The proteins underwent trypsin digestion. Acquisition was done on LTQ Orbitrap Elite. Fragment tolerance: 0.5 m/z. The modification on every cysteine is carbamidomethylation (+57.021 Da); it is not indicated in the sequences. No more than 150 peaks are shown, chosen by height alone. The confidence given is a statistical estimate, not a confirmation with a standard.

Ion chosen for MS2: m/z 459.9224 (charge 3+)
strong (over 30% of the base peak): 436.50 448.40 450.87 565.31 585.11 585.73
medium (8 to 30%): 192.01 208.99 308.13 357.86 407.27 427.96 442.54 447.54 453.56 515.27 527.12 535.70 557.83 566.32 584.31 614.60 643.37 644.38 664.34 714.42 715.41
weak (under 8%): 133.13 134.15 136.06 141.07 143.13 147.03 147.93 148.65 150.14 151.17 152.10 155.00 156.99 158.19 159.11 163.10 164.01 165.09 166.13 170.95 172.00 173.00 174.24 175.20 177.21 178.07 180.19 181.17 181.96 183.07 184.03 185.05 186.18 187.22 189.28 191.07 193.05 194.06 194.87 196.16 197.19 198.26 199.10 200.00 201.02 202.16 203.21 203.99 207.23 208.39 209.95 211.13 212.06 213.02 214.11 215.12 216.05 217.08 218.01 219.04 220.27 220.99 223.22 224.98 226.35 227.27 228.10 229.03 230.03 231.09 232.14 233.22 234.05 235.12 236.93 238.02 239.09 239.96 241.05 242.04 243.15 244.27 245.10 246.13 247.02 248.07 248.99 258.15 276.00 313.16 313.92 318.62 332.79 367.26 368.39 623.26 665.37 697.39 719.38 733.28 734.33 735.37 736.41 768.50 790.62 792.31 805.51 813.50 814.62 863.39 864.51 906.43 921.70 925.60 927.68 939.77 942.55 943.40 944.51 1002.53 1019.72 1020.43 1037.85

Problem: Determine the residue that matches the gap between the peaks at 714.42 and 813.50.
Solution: Difference 99.08, in line with valine (V) (residue mass 99.07).

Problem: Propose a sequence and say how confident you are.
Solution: AHVQEVAQHNLK(+4.03)
Assignment confidence: 99%

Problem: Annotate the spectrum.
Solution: [(151.17, "y1"), (181.17, "a2"), (208.99, "b2"), (258.15, "y4(2+)"), (308.13, "b3"), (332.79, "b6(2+)"), (357.86, "y6(2+) or y9(3+)"), (368.39, "b7(2+)"), (407.27, "y7(2+)"), (436.50, "y11(3+)"), (515.27, "y4"), (535.70, "y9(2+)"), (557.83, "b10(2+)"), (565.31, "b5"), (566.32, "b5 isotope"), (585.73, "y10(2+)"), (614.60, "b11(2+)"), (643.37, "y5"), (644.38, "y5 isotope"), (664.34, "b6"), (665.37, "b6 isotope"), (697.39, "y6-NH3"), (714.42, "y6"), (715.41, "y6 isotope"), (735.37, "b7"), (736.41, "b7 isotope"), (813.50, "y7"), (814.62, "y7 isotope"), (942.55, "y8"), (943.40, "y8 isotope")]

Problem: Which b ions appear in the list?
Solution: b2, b3, b5, b6, b7, b10 and b11.

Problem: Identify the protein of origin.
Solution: Kinectin (KTN1, Q86UP2), residues 909 to 920.